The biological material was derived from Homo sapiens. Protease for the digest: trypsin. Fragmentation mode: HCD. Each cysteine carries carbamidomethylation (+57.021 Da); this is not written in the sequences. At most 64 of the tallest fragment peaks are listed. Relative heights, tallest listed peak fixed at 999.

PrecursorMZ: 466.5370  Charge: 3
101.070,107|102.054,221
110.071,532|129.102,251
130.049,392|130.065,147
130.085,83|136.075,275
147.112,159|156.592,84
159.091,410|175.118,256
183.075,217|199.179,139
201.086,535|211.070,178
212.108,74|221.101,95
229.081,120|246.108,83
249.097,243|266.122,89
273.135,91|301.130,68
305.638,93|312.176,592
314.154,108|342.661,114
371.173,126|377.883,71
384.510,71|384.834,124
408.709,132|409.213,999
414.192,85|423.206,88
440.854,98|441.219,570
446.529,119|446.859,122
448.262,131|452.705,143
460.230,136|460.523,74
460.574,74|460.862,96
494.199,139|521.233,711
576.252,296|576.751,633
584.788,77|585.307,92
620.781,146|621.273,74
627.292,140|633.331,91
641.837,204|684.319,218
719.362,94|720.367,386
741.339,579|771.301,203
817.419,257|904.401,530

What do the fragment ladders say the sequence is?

Charge 3+ and m/z 466.5370 put the neutral mass of the precursor at 1396.589 Da.

y series, C-terminal end first, starting from the mass of water plus a proton (19.018):
y1 175.118: +156.100 = R
y2 312.176: +137.058 = H
y3 441.219: +129.043 = E
y4 627.292: +186.073 = W
y5 684.319: +57.027 = G
y6 741.339: +57.020 = G
y7 904.401: +163.062 = Y
Subtract the last y ion from the whole peptide (MH+): 493.20 = a gap, not read here

For the b series, read from the N-terminus and start from a proton (1.007):
b2 229.081: +228.074 = tentatively M + P, or N + N, order unknown
b4 494.199: +265.118 = tentatively H + Q, order unknown
b? 771.301: +277.102 = tentatively N + Y, order unknown

Putting the steps together: <gap 228.074><gap 265.118>YGGWEHR. This is not a full sequence.

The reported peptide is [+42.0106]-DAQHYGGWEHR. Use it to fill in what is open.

[+42.0106]-DA weighs 228.075, for the gap of 228.074.
QH weighs 265.117, for the gap of 265.118.
The whole peptide comes to 1396.591 Da, against 1396.589 measured.

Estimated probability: 0.99
Peaks accounted for: 175.118 = y1, 312.176 = y2, 156.592 = y2 2+, 441.219 = y3, 627.292 = y4, 314.154 = y4 2+, 684.319 = y5, 342.661 = y5 2+, 741.339 = y6, 371.173 = y6 2+, 904.401 = y7, 452.705 = y7 2+, 521.233 = y8 2+, 620.781 = y10 2+, 414.192 = y10 3+, 229.081 = b2, 494.199 = b4, 771.301 = b7, 423.206 = y3-H2O, 212.108 = y3-H2O 2+, 305.638 = y4-NH3 2+, 576.252 = y9-H2O 2+, 576.751 = y9-NH3 2+, 211.070 = b2-H2O, 130.049 = a1, 201.086 = a2, 460.862 = parent-NH3 3+, 266.122 = int QH, 273.135 = int HY-CO, 301.130 = int HY, 101.070 = imm(Q), 102.054 = imm(E), 110.071 = imm(H), 136.075 = imm(Y), 159.091 = imm(W)